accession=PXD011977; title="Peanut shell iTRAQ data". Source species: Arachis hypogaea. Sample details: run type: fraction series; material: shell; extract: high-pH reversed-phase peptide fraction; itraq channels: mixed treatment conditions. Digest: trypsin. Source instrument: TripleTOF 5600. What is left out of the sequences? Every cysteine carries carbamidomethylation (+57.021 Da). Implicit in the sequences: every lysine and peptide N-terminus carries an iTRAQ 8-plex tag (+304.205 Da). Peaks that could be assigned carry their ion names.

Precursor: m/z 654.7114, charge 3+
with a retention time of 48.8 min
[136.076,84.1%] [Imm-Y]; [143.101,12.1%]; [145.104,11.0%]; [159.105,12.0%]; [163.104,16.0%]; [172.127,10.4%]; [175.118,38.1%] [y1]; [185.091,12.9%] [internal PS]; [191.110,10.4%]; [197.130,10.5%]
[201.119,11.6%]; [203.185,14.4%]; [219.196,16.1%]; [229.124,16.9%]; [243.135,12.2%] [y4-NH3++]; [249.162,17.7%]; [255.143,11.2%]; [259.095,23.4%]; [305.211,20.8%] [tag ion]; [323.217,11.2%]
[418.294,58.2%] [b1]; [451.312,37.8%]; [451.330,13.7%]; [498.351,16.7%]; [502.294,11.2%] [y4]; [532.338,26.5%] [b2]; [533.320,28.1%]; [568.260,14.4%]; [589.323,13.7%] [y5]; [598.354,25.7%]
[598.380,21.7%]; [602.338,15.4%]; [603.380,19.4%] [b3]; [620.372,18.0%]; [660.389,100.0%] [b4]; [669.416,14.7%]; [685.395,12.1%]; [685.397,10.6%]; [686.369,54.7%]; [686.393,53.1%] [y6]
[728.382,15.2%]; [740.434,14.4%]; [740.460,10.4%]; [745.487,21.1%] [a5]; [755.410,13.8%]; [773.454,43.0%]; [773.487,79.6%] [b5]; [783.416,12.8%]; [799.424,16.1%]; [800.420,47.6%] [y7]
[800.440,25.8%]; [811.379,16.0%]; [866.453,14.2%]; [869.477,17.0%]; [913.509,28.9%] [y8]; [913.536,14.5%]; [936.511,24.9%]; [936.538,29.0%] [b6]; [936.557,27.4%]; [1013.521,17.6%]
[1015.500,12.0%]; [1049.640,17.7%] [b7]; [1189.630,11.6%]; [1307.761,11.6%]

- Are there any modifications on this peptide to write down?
  No reportable modification.

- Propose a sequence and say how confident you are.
  #1 INAGIYLLNPSVLDR - 99%

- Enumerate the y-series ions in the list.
  y1, y4, y5, y6, y7 and y8.

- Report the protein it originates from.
  mannose-1-phosphate guanylyltransferase (Ahy_A07g032032, A0A444YCY5), residues 172 to 186.